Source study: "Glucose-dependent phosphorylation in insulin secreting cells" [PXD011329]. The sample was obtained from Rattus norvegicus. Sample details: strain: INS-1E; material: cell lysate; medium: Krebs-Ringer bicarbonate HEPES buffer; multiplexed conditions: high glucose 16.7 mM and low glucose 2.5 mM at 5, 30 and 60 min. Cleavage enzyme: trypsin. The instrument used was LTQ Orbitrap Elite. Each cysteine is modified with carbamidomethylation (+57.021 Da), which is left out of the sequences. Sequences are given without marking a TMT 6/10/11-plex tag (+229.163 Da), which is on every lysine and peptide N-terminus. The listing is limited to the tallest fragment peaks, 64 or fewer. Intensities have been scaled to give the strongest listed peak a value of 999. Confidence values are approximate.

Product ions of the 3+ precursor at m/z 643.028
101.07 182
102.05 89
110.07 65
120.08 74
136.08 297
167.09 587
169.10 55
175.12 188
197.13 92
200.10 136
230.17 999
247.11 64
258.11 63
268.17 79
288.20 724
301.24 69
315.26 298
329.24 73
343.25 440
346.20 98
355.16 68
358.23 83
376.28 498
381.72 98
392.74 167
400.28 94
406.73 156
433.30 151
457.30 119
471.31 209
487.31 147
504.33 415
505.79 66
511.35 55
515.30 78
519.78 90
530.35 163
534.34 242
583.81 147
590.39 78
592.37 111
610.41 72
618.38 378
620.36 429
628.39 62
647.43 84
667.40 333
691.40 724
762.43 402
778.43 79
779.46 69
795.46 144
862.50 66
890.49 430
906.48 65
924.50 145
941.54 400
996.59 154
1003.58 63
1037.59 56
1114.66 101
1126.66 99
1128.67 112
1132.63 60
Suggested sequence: VAGYAAQLEQYQK
ID confidence: 99%
Share of listed intensity explained: 48%; Source protein: Alpha-soluble NSF attachment protein (Napa, P54921); Position in protein: 168-180; Observed mass: 1926.062 Da
What each peak is: 101.07 imm. Q, 102.05 imm. E, 136.08 imm. Y, 230.17 whole tag, 301.24 a1, 329.24 b1, 376.28 y1, 400.28 b2, 457.30 b3, 487.31 y2-NH3, 504.33 y2, 592.37 a4, 620.36 b4, 667.40 y3, 691.40 b5, 762.43 b6, 778.43 y4-NH3, 795.46 y4, 862.50 a7, 890.49 b7, 906.48 y5-H2O, 924.50 y5, 1003.58 b8, 1037.59 y6